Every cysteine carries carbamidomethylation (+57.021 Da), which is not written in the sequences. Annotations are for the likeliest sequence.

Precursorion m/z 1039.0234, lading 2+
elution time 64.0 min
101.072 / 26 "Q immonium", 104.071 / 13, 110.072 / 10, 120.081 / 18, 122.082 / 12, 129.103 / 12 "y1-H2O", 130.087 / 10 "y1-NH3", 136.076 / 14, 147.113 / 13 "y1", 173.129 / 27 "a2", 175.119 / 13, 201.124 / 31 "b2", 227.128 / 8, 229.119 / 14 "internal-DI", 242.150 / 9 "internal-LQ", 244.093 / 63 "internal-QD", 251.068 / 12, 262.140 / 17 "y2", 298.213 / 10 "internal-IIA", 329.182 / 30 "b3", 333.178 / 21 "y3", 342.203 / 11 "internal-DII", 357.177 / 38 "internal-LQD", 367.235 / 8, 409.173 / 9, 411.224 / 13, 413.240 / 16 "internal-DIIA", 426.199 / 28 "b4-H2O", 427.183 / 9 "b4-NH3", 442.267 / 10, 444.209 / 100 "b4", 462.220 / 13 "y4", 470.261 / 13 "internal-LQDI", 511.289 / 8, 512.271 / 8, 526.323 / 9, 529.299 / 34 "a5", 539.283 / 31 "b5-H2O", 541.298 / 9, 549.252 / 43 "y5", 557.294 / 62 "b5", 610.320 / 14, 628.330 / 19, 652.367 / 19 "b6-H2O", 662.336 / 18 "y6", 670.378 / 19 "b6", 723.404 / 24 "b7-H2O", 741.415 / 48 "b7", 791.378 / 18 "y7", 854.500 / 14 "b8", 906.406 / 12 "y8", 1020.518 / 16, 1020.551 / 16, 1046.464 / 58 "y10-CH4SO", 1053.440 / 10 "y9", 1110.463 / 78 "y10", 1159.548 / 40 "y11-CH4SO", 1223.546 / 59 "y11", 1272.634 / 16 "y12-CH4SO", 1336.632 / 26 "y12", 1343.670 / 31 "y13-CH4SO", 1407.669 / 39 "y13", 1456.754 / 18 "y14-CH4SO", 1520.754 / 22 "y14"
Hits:
#1 SLQDIIAILGM(ox)DELSEADK, probability 0.90
Formula: C88H149N21O34S; Calculated monoisotopic mass: 2076.0297 Da; Intensity explained: 84%; Backbone bonds with an ion: 17 of 18; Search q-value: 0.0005; Protein: ATP synthase subunit beta (F2EFA8); Location: 420-438; Organism: Hordeum vulgare; Order taken from the database: S1-L2

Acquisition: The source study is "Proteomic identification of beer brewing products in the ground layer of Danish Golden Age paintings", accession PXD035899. Palaeoproteomic analysis of the ground layer of canvas paintings from the Danish Golden Age, to identify the protein-based materials used. Samples from ten paintings were digested and measured by LC-MS/MS alongside laboratory blanks, and the data were also processed with a metabolomics workflow. Recorded for this sample: material: painting ground layer (canvas). Enzymatic digestion was performed using trypsin. Spectra were recorded on Q Exactive HF using HCD fragmentation.